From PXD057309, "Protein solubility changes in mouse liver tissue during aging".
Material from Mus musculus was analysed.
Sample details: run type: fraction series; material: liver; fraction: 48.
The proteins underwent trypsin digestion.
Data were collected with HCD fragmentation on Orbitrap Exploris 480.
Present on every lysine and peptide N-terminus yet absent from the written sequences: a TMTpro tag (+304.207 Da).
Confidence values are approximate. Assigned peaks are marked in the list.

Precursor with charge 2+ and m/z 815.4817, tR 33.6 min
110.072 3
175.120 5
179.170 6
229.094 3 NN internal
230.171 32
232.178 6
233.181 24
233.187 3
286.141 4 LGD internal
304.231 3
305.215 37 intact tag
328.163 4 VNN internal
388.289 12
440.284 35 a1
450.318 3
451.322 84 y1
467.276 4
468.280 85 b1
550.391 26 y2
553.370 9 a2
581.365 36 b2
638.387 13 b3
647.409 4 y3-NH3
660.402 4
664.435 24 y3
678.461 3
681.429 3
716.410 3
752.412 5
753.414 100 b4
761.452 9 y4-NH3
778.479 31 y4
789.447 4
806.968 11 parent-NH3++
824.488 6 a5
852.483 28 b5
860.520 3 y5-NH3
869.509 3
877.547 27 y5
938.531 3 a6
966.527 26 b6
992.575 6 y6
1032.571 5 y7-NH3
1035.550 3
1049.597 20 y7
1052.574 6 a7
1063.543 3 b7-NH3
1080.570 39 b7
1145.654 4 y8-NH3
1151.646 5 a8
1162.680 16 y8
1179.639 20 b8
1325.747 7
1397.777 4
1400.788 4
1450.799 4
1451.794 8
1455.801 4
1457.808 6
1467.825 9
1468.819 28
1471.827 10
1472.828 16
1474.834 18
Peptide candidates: {"YLGDVNNVK": 0.99}
PTMs: only the fixed ones; Precursor error: +6.5 ppm; Organism: Mus musculus; Measured neutral mass: 1628.949 Da; Order not shown by the fragments: none